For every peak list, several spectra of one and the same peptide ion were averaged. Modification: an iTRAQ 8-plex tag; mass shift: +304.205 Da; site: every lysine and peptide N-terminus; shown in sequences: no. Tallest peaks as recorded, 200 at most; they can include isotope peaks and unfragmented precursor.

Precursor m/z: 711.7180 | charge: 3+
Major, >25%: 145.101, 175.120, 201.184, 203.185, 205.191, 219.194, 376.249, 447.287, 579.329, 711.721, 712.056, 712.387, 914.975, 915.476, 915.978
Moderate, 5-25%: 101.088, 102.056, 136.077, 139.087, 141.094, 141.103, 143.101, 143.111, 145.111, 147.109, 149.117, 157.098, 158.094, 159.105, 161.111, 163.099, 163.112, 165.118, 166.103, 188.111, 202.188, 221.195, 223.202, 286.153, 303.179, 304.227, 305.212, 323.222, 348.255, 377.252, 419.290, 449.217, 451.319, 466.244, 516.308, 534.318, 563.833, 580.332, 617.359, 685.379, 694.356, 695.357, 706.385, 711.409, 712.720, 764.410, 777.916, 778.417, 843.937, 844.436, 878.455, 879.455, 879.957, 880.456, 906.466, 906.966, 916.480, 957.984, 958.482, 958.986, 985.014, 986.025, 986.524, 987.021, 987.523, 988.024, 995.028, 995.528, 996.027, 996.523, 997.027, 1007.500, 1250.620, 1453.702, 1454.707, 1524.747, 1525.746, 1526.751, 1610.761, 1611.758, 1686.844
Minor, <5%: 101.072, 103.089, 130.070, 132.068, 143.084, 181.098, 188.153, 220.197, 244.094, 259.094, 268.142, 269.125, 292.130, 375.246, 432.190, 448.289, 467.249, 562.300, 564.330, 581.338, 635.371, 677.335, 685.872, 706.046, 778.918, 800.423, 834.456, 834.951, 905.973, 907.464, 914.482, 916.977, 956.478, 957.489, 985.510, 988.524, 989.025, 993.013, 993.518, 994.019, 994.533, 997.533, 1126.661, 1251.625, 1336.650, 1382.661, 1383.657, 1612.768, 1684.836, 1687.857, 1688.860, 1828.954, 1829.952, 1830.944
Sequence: AASTENEKDLYQR
How sure: 0.99
Other candidates: none close
Chemical formula: C77[13C]14H149N25[15N]2O31; Intensity explained: 45%; Bond coverage: 12 of 12; Source protein: Respiratory nitrate reductase 1 beta chain (narH, P11349); Species: Escherichia coli; Residues whose order the peaks leave open: none
Matched peaks:
| m/z | ion |
|---|---|
| 175.120 | y1 |
| 303.179 | y2 |
| 466.244 | y3 |
| 579.329 | y4 |
| 694.356 | y5 |
| 1126.661 | y6 |
| 563.833 | y6^2 |
| 685.379 | y8^2 |
| 800.423 | y10^2 |
| 1686.844 | y11 |
| 843.937 | y11^2 |
| 879.455 | y12^2 |
| 376.249 | b1 |
| 447.287 | b2 |
| 534.318 | b3 |
| 635.371 | b4 |
| 764.410 | b5 |
| 878.455 | b6 |
| 1007.500 | b7 |
| 777.916 | b9^2 |
| 834.456 | b10^2 |
| 158.094 | y1-NH3 |
| 286.153 | y2-NH3 |
| 449.217 | y3-NH3 |
| 562.300 | y4-NH3 |
| 677.335 | y5-NH3 |
| 516.308 | b3-H2O |
| 617.359 | b4-H2O |
| 348.255 | a1 |
| 419.290 | a2 |
| 706.046 | prec-NH3^3 |
| 711.721 | prec^3 |
| 101.072 | immonium Q |
| 102.056 | immonium E |
| 136.077 | immonium Y |
| 305.212 | cleaved tag |
| 377.252 | b1 iso1 |
| 448.289 | b2 iso1 |
| 467.249 | y3 iso1 |
| 564.330 | y6^2 iso1 |
| 580.332 | y4 iso1 |
| 581.338 | y4 iso2 |
| 685.872 | y8^2 iso1 |
| 695.357 | y5 iso1 |
| 706.385 | prec-NH3^3 iso1 |
| 712.056 | prec^3 iso1 |
| 712.387 | prec^3 iso2 |
| 712.720 | prec^3 iso3 |
| 778.417 | b9^2 iso1 |
| 778.918 | b9^2 iso2 |
| 834.951 | b10^2 iso1 |
| 844.436 | y11^2 iso1 |
| 879.957 | y12^2 iso1 |
| 880.456 | y12^2 iso2 |
| 1687.857 | y11 iso1 |
| 1688.860 | y11 iso2 |

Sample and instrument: Material from Escherichia coli was analysed. Which fragmentation method? HCD.